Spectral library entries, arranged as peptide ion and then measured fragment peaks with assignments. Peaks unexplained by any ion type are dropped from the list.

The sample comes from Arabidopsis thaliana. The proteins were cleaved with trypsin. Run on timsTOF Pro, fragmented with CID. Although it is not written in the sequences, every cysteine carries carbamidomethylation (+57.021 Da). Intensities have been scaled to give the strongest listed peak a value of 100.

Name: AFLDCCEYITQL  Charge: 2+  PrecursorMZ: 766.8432
BEGIN PEAKS
m/z: 242.155 Int.: 42 "y2-H2O"
m/z: 243.134 Int.: 13 "y2-NH3"
m/z: 260.165 Int.: 32 "y2"
m/z: 343.203 Int.: 22 "y3-H2O"
m/z: 344.190 Int.: 67 "y3-NH3"
m/z: 361.214 Int.: 70 "y3"
m/z: 447.227 Int.: 22 "b4"
m/z: 453.152 Int.: 28 "int. CEY"
m/z: 507.251 Int.: 12 "int. EYIT"
m/z: 566.237 Int.: 23 "int. CEYI"
m/z: 607.261 Int.: 42 "b5"
m/z: 613.181 Int.: 17 "int. CCEY"
m/z: 749.283 Int.: 24 "b6-H2O"
m/z: 896.341 Int.: 67 "b7"
m/z: 1031.403 Int.: 38 "a8"
m/z: 1059.401 Int.: 100 "b8"
m/z: 1172.487 Int.: 46 "b9"
m/z: 1255.528 Int.: 54 "b10-H2O"
END PEAKS
Confidence: high, 99%

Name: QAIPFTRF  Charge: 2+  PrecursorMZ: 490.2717
BEGIN PEAKS
m/z: 295.174 Int.: 2 "b3-H2O"
m/z: 296.166 Int.: 2 "b3-NH3"
m/z: 305.164 Int.: 3 "y2-NH3"
m/z: 313.188 Int.: 3 "b3"
m/z: 322.191 Int.: 4 "y2"
m/z: 334.186 Int.: 5 "y5++"
m/z: 407.741 Int.: 1 "b7++"
m/z: 423.244 Int.: 9 "y3"
m/z: 502.280 Int.: 3 "int. PFTR"
m/z: 570.315 Int.: 17 "y4"
m/z: 649.346 Int.: 3 "y5-H2O"
m/z: 650.346 Int.: 3 "y5-NH3"
m/z: 667.365 Int.: 100 "y5"
m/z: 780.453 Int.: 31 "y6"
m/z: 851.481 Int.: 1 "y7"
END PEAKS
Confidence: high, 99%